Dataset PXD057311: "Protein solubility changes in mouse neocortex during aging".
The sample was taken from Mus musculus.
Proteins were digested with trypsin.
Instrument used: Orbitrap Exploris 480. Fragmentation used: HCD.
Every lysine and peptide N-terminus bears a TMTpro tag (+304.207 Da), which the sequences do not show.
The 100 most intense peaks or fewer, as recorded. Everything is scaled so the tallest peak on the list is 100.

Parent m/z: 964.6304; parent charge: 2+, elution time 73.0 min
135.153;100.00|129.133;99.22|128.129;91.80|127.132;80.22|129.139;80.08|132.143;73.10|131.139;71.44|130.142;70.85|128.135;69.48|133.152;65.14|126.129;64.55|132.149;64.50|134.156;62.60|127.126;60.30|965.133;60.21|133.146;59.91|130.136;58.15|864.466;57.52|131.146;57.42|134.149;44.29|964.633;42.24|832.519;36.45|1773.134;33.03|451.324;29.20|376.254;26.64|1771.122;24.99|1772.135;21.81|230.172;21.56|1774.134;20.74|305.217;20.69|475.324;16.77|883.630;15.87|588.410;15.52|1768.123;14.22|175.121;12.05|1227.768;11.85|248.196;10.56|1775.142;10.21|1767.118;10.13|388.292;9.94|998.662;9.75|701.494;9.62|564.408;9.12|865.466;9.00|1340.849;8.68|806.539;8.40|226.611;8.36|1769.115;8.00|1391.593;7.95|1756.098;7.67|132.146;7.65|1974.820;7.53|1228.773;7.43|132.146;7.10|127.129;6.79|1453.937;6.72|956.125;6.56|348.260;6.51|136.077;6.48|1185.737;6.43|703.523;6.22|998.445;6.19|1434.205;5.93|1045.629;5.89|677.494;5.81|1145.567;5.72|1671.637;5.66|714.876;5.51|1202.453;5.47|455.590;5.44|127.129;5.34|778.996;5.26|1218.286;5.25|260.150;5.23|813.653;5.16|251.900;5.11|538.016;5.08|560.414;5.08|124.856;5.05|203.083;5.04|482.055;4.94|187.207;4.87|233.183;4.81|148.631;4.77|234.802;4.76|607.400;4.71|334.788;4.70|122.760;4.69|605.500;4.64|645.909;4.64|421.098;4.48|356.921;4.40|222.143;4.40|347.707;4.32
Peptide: AVLLTQDKK (99%)
Modified residues: only the fixed ones; Calculated mass: 1927.2288 Da; Error: +9.1 ppm; Protein match: tRNA (guanine(6)-N(2))-methyltransferase THUMP3 (Thumpd3, P97770); Residues: 443-451; Organism: Mus musculus; Neutral mass: 1927.246 Da; Residues whose order the peaks leave open: T5-Q6
What each peak is:
reporter ion: 135.153
reporter ion: 129.133
reporter ion: 128.129
reporter ion: 127.132
reporter ion: 129.139
reporter ion: 132.143
reporter ion: 131.139
reporter ion: 130.142
reporter ion: 128.135
reporter ion: 133.152
reporter ion: 126.129
reporter ion: 132.149
reporter ion: 134.156
reporter ion: 127.126
prec++ isotope: 965.133
reporter ion: 133.146
reporter ion: 130.136
reporter ion: 131.146
reporter ion: 134.149
prec++: 964.633
y1: 451.324
b1: 376.254
cleaved tag: 305.217
b2: 475.324
y2: 883.630
b3: 588.410
y5: 1227.768
y3: 998.662
b4: 701.494
y6: 1340.849
reporter ion: 132.146
y5 isotope: 1228.773
reporter ion: 132.146
reporter ion: 127.129
y7: 1453.937
prec-NH3++: 956.125
a1: 348.260
b7: 1045.629
reporter ion: 127.129
a3: 560.414